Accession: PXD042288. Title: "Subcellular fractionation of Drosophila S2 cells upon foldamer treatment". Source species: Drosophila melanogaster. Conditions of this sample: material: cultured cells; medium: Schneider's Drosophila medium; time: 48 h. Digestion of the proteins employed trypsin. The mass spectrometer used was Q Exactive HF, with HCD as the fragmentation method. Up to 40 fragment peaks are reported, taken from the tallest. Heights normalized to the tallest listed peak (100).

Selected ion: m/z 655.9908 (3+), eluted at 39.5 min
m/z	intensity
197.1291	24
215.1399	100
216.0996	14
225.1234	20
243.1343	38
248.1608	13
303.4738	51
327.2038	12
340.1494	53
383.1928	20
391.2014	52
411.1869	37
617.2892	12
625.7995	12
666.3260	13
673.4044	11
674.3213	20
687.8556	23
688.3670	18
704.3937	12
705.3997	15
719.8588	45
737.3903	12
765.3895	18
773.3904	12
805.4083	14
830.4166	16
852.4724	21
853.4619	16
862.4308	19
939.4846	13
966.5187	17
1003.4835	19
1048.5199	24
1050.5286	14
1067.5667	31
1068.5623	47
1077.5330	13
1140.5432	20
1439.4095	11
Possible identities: {"ELDAVGIQHTEVGPEPM[+15.9949]K": "highly likely, 90%"}
Modifications: oxidation on M17 | Theoretical neutral mass: 1964.9513 Da | Share of listed intensity explained: 54% | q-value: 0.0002 | Measured neutral mass: 1964.951 Da | Order not shown by the fragments: E1-L2, D3-V5, G6-Q8, T10-E11, G13-E15, P16-K18
Peak annotations: 391.2014 (y3); 674.3213 (y6); 773.3904 (y7); 1003.4835 (y9); 1140.5432 (y10); 719.8588 (y13^2); 862.4308 (y16^2); 243.1343 (b2); 327.2038 (y3-64); 939.4846 (y9-64); 625.7995 (y11-18^2); 687.8556 (y13-64^2); 225.1234 (b2-18); 340.1494 (b3-18); 411.1869 (b4-18); 215.1399 (a2); 383.1928 (internal-EVGP)